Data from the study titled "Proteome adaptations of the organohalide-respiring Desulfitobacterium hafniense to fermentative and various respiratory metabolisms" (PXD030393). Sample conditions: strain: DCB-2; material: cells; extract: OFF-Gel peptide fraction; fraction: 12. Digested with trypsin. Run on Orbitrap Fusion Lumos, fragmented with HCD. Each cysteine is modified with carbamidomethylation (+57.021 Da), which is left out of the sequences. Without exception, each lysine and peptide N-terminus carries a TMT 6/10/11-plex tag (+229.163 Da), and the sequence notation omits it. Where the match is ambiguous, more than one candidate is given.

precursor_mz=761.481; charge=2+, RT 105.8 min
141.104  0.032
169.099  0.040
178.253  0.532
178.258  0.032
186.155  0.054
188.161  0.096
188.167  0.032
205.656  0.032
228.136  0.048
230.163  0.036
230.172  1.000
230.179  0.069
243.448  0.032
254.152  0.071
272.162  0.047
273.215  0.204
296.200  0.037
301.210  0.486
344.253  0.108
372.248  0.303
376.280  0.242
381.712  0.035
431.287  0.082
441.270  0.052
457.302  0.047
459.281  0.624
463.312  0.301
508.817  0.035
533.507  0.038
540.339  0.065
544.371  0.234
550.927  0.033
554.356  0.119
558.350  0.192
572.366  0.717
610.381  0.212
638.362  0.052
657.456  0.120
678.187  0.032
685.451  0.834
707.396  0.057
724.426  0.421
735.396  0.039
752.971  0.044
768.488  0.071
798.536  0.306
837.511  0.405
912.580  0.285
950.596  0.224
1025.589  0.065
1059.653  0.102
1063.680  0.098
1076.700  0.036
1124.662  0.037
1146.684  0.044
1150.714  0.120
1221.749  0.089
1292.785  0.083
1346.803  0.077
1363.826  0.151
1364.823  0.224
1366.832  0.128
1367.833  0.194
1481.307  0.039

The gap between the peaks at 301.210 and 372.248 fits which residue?
Here the gap is 71.038, a match for alanine (A) with its residue mass of 71.037.

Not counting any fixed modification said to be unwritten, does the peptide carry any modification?
No reportable modification.

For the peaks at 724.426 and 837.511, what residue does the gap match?
Gap: 113.085 | Match: leucine or isoleucine (L/I) | Residue mass: 113.084

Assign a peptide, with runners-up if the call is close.
AASLLINFSK (confident)

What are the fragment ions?
228.136: int IN
230.172: tag ion
254.152: int ASL-H2O
272.162: int ASL
273.215: a1
301.210: b1
344.253: a2
372.248: b2
376.280: y1
431.287: a3
441.270: b3-H2O
459.281: b3
463.312: y2
544.371: a4
554.356: b4-H2O
572.366: b4
610.381: y3
657.456: a5
685.451: b5
707.396: y4-NH3
724.426: y4
752.971: precursor-NH3^2+
798.536: b6
837.511: y5
912.580: b7
950.596: y6
1059.653: b8
1063.680: y7
1146.684: b9
1150.714: y8
1221.749: y9

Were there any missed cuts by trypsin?
There are none.

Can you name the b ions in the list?
b1, b2, b3, b4, b5, b6, b7, b8 and b9.

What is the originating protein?
Signal transduction histidine kinase, LytS (Dhaf_2452, B8FU66), residues 241 to 250.

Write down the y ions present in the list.
y1, y2, y3, y4, y5, y6, y7, y8 and y9.